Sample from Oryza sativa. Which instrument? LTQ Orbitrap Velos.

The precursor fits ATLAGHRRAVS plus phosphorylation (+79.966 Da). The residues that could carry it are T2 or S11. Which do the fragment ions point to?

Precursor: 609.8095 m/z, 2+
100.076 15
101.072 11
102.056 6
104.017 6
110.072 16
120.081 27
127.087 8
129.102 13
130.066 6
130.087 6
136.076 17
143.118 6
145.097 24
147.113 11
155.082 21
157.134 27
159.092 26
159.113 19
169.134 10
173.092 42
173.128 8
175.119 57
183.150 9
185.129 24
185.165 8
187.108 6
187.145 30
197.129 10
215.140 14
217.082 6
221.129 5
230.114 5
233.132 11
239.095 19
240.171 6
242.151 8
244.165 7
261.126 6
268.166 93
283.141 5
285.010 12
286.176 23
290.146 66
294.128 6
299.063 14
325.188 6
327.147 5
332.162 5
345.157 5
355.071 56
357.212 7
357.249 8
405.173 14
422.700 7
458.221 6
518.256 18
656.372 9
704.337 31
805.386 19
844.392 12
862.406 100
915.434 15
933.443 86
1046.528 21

A modification at S11 accounts for b2 at 173.092, y7 at 862.406 and y8 at 933.443, whereas one at T2 does not. ATLAGHRRAVS[Phospho], with S11 as the site.

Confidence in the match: confident
Fragment annotation: {"y6": 805.386, "y7": 862.406, "y8": 933.443, "y9": 1046.528, "b2": 173.092, "b3": 286.176, "b4": 357.212, "y2-H3PO4": 187.108, "y7-H2O": 844.392, "y7-H2O²⁺": 422.700, "y8-H2O": 915.434, "y8-H2O²⁺": 458.221, "b2-H2O": 155.082, "b3-H2O": 268.166, "a2": 145.097, "int(LA-CO)": 157.134, "int(LA)": 185.129, "int(TL-CO)": 187.145, "int(TL-H2O)": 197.129, "int(TL)": 215.140, "int(LAG)": 242.151, "immonium H": 110.072}